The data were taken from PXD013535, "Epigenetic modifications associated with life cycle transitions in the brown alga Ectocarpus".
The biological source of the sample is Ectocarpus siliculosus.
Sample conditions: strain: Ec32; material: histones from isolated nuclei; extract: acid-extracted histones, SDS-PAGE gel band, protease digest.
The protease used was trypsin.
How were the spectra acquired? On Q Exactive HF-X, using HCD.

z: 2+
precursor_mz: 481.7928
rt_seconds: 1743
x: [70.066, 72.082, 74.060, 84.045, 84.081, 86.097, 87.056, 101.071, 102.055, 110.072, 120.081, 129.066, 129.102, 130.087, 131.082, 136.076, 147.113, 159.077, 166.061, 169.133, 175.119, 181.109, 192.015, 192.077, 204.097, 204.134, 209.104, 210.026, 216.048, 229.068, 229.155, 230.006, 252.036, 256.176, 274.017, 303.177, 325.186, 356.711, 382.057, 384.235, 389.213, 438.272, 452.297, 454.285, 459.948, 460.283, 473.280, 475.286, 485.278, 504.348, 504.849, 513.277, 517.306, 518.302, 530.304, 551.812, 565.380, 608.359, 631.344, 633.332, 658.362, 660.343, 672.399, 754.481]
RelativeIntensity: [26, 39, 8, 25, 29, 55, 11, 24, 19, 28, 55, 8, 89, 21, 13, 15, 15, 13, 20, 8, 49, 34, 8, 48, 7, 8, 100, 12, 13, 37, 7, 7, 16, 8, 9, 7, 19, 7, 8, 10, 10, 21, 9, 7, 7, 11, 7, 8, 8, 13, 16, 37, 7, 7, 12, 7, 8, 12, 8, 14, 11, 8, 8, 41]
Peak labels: y1 +K at 147.113; y2 +G at 204.134; y7 at 754.481; b2 +AH at 209.104; y1-H2O at 129.102; y1-NH3 at 130.087; a2 at 181.109; p-NH3 2+ at 473.280; internal PVQ at 325.186; internal PVQL at 438.272; immonium P at 70.066; immonium V at 72.082; immonium Q-NH3 at 84.045; immonium K-NH3 at 84.081; immonium L/I at 86.097; immonium Q at 101.071; immonium H at 110.072
Candidate sequences:
1. AHPVQLLGK (90%)
Modified residues: none | Chemical formula: C44H75N13O11 | Monoisotopic mass: 961.5709 Da | Matched intensity: 47% | Backbone bonds with an ion: 3 of 8 | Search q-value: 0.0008 | Species: Ectocarpus siliculosus
Likely interfering peptide: VRPVLM[+15.9949]VNKVDR (3+, m/z 481.28): y1 at 175.119; b2 at 256.176; y3 at 389.213; b4 at 452.297; y4 at 517.306; b5 at 565.380